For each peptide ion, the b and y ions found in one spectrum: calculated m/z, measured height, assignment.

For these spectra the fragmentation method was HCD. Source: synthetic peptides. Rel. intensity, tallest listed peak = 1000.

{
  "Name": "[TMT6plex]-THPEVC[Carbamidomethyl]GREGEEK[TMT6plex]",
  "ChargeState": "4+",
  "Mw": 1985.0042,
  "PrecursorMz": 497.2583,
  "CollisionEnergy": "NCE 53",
  "peaks": [[234.642, 40, "b2++"], [326.180, 40, "y6+++"], [331.218, 1000, "b1"], [347.690, 70, "b4++"], [376.276, 240, "y1"], [468.277, 630, "b2"], [505.318, 140, "y2"], [517.277, 40, "y7++"], [597.293, 40, "y8++"], [634.361, 30, "y3"], [646.827, 30, "y9++"], [691.382, 130, "y4"], [694.372, 20, "b4"], [711.348, 30, "y10++"]]
}

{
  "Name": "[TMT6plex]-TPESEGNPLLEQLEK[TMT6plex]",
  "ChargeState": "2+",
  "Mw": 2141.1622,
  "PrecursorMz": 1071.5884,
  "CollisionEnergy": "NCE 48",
  "peaks": [[331.218, 1000, "b1"], [376.276, 620, "y1"], [505.318, 290, "y2"], [557.313, 280, "b3"], [618.402, 160, "y3"], [644.345, 160, "b4"], [746.461, 90, "y4"], [773.388, 160, "b5"], [830.409, 150, "b6"], [875.504, 60, "y5"], [944.452, 410, "b7"], [988.588, 30, "y6"], [1041.505, 40, "b8"], [1154.589, 50, "b9"], [1198.724, 30, "y8"]]
}

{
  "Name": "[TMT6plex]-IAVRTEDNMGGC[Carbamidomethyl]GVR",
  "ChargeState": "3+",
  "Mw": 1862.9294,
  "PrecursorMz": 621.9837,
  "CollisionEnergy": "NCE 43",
  "peaks": [[175.119, 1000, "y1"], [274.187, 40, "y2"], [331.209, 130, "y3"], [335.234, 70, "b4++"], [343.254, 500, "b1"], [414.291, 760, "b2"], [450.279, 80, "b6++"], [491.239, 70, "y4"], [507.793, 340, "b7++"], [513.360, 330, "b3"], [548.261, 100, "y5"], [564.814, 290, "b8++"], [605.282, 240, "y6"], [658.845, 30, "b10++"], [687.356, 30, "b11++"], [736.323, 100, "y7"], [850.366, 240, "y8"], [965.393, 40, "y9"], [1014.578, 60, "b7"], [1094.435, 50, "y10"], [1195.483, 40, "y11"]]
}

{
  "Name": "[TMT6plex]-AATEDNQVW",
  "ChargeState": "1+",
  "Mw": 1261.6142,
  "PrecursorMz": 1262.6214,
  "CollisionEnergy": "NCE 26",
  "peaks": [[301.207, 50, "b1"], [372.244, 60, "b2"], [473.292, 70, "b3"], [602.335, 110, "b4"], [717.362, 420, "b5"], [831.405, 150, "b6"], [959.463, 660, "b7"], [962.421, 10, "y8"], [1058.532, 1000, "b8"]]
}